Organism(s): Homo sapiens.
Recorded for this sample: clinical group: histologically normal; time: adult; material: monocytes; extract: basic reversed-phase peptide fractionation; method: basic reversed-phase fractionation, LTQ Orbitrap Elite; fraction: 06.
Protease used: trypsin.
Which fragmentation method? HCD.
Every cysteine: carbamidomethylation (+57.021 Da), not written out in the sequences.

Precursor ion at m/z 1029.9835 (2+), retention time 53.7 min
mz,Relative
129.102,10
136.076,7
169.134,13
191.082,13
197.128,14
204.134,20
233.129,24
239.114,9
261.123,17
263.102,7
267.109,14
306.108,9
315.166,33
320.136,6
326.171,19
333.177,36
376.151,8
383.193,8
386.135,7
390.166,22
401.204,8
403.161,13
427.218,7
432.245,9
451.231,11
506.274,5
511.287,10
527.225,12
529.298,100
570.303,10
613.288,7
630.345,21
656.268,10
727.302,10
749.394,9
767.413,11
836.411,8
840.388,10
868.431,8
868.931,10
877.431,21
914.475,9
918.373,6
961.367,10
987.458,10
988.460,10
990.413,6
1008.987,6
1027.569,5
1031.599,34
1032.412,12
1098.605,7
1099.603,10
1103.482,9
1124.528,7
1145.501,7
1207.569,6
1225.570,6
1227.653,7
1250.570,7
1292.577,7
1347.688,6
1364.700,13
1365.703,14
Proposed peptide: [+43.0058]-FDPYEHEALFHTPVEGK, probability 0.99
Formula: C95H131N23O29 | Calculated mass: 2057.9483 Da | Precursor error: +2.0 ppm | Bond coverage: 14 of 16 | Protein match: GrpE protein homolog 1, mitochondrial (GRPEL1, Q9HAV7) | Taxon: Homo sapiens | Order not fixed by the main ion series: Y4-E5, G16-K17
Explained peaks:
529.298 y5
333.177 y3
315.166 y3-H2O
233.129 int(PY-CO)
390.166 int(PYE)
630.345 y6
877.431 y15 2+
204.134 y2
326.171 int(PVE)
261.123 int(PY)
267.109 int(EH)
197.128 int(PV)
1365.703 y12 iso1
1364.700 y12
169.134 int(PV-CO)
191.082 b1
403.161 b3
1032.412 b8
527.225 int(PYEH)
451.231 int(HEAL)
767.413 y7
129.102 y1-H2O
727.302 int(PYEHEA)
656.268 int(PYEHE)
961.367 b7
868.931 y15-NH3 2+
1099.603 y10 iso1
511.287 y5-H2O
914.475 y8
749.394 y7-H2O
432.245 y4
239.114 int(HT)
306.108 b2
383.193 int(PVEG)
376.151 int(DPY)
868.431 y15-H2O 2+
1098.605 y10
1227.653 y11
1145.501 b9
427.218 int(TPVE)
136.076 imm Y
1292.577 b10
1347.688 y12-NH3
1027.569 y9